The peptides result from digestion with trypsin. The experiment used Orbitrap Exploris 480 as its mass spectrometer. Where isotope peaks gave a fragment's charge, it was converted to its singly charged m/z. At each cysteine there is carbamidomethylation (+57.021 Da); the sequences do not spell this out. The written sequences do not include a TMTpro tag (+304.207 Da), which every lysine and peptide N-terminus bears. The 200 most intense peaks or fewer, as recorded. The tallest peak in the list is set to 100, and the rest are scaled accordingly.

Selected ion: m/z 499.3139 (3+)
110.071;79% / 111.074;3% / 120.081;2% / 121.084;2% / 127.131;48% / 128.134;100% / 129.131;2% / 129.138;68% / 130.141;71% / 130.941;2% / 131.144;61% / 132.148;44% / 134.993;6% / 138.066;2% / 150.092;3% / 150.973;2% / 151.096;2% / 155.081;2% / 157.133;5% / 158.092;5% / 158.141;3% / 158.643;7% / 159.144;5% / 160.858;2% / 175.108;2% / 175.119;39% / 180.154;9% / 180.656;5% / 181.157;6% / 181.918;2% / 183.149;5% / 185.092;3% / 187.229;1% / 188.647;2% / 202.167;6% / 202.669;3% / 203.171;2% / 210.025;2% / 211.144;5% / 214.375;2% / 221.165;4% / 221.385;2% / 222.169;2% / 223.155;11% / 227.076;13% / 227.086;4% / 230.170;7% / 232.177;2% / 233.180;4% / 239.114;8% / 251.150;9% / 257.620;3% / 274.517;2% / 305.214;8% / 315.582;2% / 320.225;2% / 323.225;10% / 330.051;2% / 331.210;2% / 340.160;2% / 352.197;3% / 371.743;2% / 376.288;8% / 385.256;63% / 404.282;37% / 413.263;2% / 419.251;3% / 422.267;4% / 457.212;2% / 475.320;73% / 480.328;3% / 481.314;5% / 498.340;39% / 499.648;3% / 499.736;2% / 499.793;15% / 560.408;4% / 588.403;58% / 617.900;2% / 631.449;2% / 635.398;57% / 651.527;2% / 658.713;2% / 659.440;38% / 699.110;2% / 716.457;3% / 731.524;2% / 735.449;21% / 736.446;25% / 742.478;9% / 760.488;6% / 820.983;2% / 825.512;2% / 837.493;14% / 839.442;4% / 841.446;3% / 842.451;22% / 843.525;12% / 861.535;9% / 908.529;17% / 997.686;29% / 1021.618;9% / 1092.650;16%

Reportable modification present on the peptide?
No modification to report.

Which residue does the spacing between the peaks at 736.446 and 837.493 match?
The step is 101.047; threonine (T) has residue mass 101.048 and matches it.

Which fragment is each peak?
175.119 [y1], 385.256 [y3], 635.398 [y5], 736.446 [y6], 837.493 [y7], 419.251 [y7++], 908.529 [y8], 1021.618 [y9], 1092.650 [y10], 404.282 [b1], 475.320 [b2], 588.403 [b3], 659.440 [b4], 760.488 [b5], 861.535 [b6], 158.092 [y1-NH3], 480.328 [y4-H2O], 481.314 [y4-NH3], 742.478 [b5-H2O], 843.525 [b6-H2O], 376.288 [a1], 560.408 [a3], 631.449 [a4], 183.149 [int LP-CO], 211.144 [int LP], 223.155 [int HL-CO], 239.114 [int TH], 251.150 [int HL], 340.160 [int TTH], 352.197 [int THL], 110.071 [H immonium], 305.214 [whole tag], 127.131 [reporter ion], 128.134 [reporter ion], 129.131 [reporter ion], 129.138 [reporter ion], 130.141 [reporter ion], 131.144 [reporter ion], 132.148 [reporter ion], 111.074 [H immonium 13C]

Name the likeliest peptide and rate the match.
VALATTHLPLR - very high